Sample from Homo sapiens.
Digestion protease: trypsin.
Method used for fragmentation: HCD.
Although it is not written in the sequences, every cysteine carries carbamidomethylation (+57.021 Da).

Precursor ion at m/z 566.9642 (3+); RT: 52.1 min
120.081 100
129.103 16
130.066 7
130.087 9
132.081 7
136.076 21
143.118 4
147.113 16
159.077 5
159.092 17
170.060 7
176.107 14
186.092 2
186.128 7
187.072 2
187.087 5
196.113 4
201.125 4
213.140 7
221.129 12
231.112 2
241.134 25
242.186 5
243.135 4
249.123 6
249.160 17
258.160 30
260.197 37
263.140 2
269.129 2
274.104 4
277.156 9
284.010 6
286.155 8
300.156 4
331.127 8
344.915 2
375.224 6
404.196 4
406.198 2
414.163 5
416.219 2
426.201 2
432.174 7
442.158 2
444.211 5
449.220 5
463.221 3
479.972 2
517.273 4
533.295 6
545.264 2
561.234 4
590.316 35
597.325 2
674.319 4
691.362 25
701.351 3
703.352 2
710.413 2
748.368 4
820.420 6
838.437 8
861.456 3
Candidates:
* WVYLEGIFTGSADIK	99%
Modifications: none
Calculated mass: 1697.8665 Da
Precursor error: +2.5 ppm
Intensity explained: 74%
Cleavages seen: 10 of 14
From protein: Cytoplasmic dynein 1 heavy chain 1 (DYNC1H1, Q14204)
Precursor neutral mass: 1697.871 Da
Order not fixed by the main ion series: W1-V2, L4-G6, S11-A12
Labelled peaks:
ion	m/z
F immonium	120.08
y1-H2O+	129.10
y1-NH3+	130.09
Y immonium	136.08
y1+	147.11
TG internal	159.08
W immonium	159.09
EG internal	187.07
FT-CO internal	221.13
FT-H2O internal	231.11
y2-H2O+	242.19
LE internal	243.14
FT internal	249.12
YL-CO internal	249.16
a2+	258.16
y2+	260.20
VY internal	263.14
SAD internal	274.10
YL internal	277.16
b2+	286.16
LEG internal	300.16
GSAD internal	331.13
y3+	375.22
YLE internal	406.20
b3+	449.22
YLEG internal	463.22
y5+	533.30
y6+	590.32
y7+	691.36
b6+	748.37
y8-H2O+	820.42
y8+	838.44
b7+	861.46